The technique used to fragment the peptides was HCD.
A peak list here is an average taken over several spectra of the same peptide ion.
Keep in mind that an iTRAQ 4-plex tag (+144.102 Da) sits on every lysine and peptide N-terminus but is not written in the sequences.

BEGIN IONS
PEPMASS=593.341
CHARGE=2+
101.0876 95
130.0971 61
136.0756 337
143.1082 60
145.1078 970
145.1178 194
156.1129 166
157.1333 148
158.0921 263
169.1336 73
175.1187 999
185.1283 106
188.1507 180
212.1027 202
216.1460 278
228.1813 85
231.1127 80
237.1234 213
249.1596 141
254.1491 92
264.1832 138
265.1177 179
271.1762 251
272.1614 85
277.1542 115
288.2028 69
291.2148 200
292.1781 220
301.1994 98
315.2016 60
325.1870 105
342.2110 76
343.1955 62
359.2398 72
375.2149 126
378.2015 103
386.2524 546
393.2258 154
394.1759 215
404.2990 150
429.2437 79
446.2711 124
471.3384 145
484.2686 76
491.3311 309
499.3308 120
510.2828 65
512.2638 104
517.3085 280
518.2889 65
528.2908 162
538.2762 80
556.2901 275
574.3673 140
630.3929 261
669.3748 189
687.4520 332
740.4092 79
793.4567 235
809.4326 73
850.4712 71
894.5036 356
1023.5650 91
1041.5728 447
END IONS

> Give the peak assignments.
* 175.12 = y1
* 288.20 = y2
* 359.24 = y3
* 446.27 = y4
* 517.31 = y5
* 630.39 = y6
* 793.46 = y7
* 894.50 = y8
* 292.18 = b1
* 393.23 = b2
* 556.29 = b3
* 669.37 = b4
* 740.41 = b5
* 158.09 = y1-NH3
* 271.18 = y2-NH3
* 342.21 = y3-NH3
* 429.24 = y4-NH3
* 375.21 = b2-H2O
* 538.28 = b3-H2O
* 809.43 = b6-H2O
* 264.18 = a1
* 528.29 = a3
* 157.13 = internal LA-CO
* 185.13 = internal LA
* 237.12 = internal TY-CO
* 249.16 = internal YL-CO
* 254.15 = internal LAS-H2O
* 265.12 = internal TY
* 272.16 = internal LAS
* 277.15 = internal YL
* 343.20 = internal LASA
* 378.20 = internal TYL
* 136.08 = immonium Y
* 145.11 = whole tag

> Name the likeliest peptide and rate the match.
FTYLASAIR
Probability correct: 0.99

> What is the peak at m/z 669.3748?
The annotation at m/z 669.3748 is b4, which stands for the first 4 residues (FTYL), charge 1+.

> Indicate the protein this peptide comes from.
Thylakoid lumenal 29 kDa protein, chloroplastic (TL29, P82281), residues 193 to 201.